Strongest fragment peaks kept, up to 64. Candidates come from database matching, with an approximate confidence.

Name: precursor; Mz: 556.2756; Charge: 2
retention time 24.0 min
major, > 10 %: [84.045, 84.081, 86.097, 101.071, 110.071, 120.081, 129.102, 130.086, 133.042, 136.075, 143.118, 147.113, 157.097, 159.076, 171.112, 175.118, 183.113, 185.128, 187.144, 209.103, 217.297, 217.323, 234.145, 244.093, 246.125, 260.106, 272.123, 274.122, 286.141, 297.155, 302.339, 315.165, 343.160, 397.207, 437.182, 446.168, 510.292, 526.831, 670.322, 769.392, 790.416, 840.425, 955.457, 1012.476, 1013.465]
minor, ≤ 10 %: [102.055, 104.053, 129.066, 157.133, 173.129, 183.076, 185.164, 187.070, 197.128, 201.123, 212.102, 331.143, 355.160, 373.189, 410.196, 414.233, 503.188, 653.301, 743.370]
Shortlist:
1. VGDAVC(+57.02)IYSK (99%)
Mods: carbamidomethylation on C6
Calculated monoisotopic mass: 1110.5379 Da
Precursor mass error: -1.2 ppm
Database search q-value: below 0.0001
From protein: Flagella associated protein (QR46_4140, A0A132NPD3)
Protein positions: 247-256
Neutral mass: 1110.537 Da
Order taken from the database: none
Matched peaks:
84.081: imm(K-NH3)
86.097: imm(L/I)
129.102: a2
130.086: y1-NH3
133.042: imm(C(cam))
136.075: imm(Y)
143.118: int AV-CO
147.113: y1
157.097: b2
159.076: int DA-CO
171.112: int AV
187.070: int DA
234.145: y2
244.093: int GDA
246.125: int C(+57.02)I-CO
260.106: int VC(+57.02)
272.123: b3
274.122: int C(+57.02)I
286.141: int DAV
315.165: a4
331.143: int AVC(+57.02)
343.160: b4
373.189: int VC(+57.02)I
397.207: y3
437.182: int C(+57.02)IY
446.168: int DAVC(+57.02)
510.292: y4
653.301: y5-NH3
670.322: y5
769.392: y6
840.425: y7
955.457: y8
1012.476: y9

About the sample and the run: The sample was prepared from Giardia duodenalis assemblage B. The sample: strain: WBC6; material: trophozoites; genotype: wild type (untransfected); medium: modified TYI-S-33. Enzymatic digestion was performed using trypsin. How were the spectra acquired? On Q Exactive HF, using HCD.